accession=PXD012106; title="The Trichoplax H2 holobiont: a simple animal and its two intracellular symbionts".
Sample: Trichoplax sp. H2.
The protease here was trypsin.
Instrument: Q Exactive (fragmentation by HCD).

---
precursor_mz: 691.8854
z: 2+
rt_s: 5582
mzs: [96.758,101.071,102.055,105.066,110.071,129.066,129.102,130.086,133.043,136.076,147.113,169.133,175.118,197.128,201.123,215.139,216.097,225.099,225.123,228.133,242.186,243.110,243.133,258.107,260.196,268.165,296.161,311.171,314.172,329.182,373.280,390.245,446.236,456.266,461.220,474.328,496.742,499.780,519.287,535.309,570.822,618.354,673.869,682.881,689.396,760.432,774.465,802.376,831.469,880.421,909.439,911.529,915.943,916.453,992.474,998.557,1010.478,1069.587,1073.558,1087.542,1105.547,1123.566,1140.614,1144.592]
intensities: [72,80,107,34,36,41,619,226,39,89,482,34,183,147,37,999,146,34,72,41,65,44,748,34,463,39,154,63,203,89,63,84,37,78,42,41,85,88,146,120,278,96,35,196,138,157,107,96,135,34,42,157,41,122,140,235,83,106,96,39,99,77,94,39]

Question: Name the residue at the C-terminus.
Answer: That is lysine (K).

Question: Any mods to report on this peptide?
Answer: The answer is no.

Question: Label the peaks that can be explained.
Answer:
102.055 a1
110.071 imm H
129.102 y1-H2O
130.086 y1-NH3
147.113 y1
201.123 int VT
215.139 a2
225.099 int SH
225.123 b2-H2O
242.186 y2-H2O
243.133 b2
260.196 y2
296.161 b3-H2O
314.172 b3
373.280 y3
456.266 y8^2+
474.328 y4
496.742 b10-H2O^2+
499.780 y9^2+
535.309 y10^2+
570.822 y11^2+
618.354 y12-H2O^2+
682.881 p-H2O^2+
774.465 y7
909.439 b9
911.529 y8
992.474 b10-H2O
998.557 y9
1010.478 b10
1069.587 y10
1105.547 b11-H2O
1123.566 b11

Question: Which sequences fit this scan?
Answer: ELAASHSNVTIIK (confident, 99%)
Likely interfering peptide: IEAGVTNEDANQAAAVESKR (3+, m/z 691.68): y1 175.118, y3 390.245, y4 519.287, y6 689.396, y7 760.432, y8 831.469